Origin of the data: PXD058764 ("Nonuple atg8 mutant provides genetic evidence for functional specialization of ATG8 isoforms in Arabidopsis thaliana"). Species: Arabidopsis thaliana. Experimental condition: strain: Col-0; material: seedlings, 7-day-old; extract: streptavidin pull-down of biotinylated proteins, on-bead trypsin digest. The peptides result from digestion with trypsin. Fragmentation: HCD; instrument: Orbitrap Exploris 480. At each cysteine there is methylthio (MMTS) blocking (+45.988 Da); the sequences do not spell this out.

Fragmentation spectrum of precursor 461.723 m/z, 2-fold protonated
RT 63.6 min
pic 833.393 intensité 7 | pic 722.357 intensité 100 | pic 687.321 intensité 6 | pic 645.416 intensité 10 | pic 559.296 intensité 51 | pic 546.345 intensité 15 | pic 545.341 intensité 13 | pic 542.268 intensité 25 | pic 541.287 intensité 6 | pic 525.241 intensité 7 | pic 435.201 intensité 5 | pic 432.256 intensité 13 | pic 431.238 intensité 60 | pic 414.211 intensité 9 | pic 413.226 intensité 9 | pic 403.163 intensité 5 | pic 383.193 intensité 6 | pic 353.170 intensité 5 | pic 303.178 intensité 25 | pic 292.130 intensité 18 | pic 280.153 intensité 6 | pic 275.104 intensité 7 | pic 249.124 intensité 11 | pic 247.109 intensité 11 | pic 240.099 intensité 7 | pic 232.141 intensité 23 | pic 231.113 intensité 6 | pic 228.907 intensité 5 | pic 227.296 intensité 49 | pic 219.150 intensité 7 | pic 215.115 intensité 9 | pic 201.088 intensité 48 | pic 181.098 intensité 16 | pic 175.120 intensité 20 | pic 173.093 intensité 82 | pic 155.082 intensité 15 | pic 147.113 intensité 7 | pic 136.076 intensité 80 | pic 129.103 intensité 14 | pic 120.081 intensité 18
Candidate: AEYQQAGR, 99%
Calculated monoisotopic mass: 921.4304 Da; Intensity explained: 69%; Protein: Bifunctional ligase/repressor BirA (birA, P06709); Location: 109-116; Cleavage: one end was not made by the enzyme; Stretches of unproven order: A1-E2
Fragment matches:
175.120 y1
232.141 y2
303.178 y3
431.238 y4
559.296 y5
280.153 y5++
722.357 y6
201.088 b2
215.115 y2-NH3
413.226 y4-H2O
414.211 y4-NH3
542.268 y5-NH3
353.170 y6-NH3++
833.393 y7-H2O
173.093 a2
292.130 int. YQ
136.076 imm. Y